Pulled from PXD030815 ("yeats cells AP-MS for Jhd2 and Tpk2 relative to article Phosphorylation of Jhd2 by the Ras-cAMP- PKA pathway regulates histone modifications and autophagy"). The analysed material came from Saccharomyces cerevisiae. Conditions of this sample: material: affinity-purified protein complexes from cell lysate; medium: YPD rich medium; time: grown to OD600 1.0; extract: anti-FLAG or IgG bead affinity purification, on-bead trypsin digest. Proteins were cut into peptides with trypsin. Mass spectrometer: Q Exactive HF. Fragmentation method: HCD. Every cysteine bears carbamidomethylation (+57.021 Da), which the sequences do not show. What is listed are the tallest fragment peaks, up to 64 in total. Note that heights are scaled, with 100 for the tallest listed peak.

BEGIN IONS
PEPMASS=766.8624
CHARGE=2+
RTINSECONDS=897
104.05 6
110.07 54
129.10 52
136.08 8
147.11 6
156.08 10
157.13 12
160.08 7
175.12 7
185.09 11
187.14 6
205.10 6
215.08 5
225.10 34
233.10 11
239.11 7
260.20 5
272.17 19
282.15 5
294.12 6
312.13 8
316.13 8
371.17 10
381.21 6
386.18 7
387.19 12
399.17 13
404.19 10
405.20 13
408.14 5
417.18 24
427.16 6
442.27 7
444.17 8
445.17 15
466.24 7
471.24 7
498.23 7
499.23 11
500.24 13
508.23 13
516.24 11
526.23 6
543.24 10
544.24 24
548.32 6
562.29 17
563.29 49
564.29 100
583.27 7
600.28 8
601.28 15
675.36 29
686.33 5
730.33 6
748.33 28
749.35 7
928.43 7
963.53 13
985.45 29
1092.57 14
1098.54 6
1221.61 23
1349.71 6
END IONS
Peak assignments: y1 (156.08), y4 (371.17), y5 (508.23), y9 (928.43), y10 (985.45), y11 (1098.54), b2 (233.10), y2-H2O (225.10), b2-H2O (215.08), b3-H2O (316.13), b4-H2O (417.18), a2 (205.10), imm M (104.05), imm H (110.07), imm Y (136.08)
Best hit: MTTTIGYGSLHAGSH
Est. probability: 99%
Also possible: nothing close
Monoisotopic mass: 1531.7089 Da; Error: +0.9 ppm; Matched intensity: 25%; Bonds covered: 7 of 14; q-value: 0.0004; Source protein: Transketolase 1 (TKL1, P23254); Location: 246-260; Precursor neutral mass: 1531.710 Da; Residues the ladder does not order: M1-T2, Y7-L10, A12-S14